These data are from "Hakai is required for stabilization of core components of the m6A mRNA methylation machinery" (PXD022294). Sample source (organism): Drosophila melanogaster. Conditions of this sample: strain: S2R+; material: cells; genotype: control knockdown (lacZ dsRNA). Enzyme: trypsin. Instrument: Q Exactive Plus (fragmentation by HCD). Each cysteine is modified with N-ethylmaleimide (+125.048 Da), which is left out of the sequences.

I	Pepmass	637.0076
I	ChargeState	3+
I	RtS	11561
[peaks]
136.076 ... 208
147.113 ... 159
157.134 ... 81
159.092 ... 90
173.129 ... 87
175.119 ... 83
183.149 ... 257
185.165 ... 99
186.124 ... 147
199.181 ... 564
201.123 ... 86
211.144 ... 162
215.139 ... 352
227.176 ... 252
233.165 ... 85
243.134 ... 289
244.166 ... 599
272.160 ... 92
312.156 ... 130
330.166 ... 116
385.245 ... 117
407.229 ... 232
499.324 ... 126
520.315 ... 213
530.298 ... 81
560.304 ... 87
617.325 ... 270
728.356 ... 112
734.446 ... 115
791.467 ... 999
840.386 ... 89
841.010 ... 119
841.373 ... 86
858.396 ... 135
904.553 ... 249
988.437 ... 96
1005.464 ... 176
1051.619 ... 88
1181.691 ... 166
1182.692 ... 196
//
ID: LESVNNSNFIGTILYPK [99%]
Mods: none
Formula: C87H137N21O27
Precursor mass error: +0.9 ppm
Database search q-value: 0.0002
Organism: Drosophila melanogaster
Measured neutral mass: 1908.001 Da
Peaks accounted for: y1 at 147.11, y2 at 244.17, y3 at 407.23, y4 at 520.32, y6 at 734.45, y7 at 791.47, y8 at 904.55, y9 at 1051.62, b2 at 243.13, b3 at 330.17, b8 at 858.40, b9 at 1005.46, b3-H2O at 312.16, b8-H2O at 840.39, b8-NH3 at 841.37, b9-NH3 at 988.44, a2 at 215.14, int. IL-CO at 199.18, int. IL at 227.18, int. IGT at 272.16, int. IGTI at 385.25, immonium Y at 136.08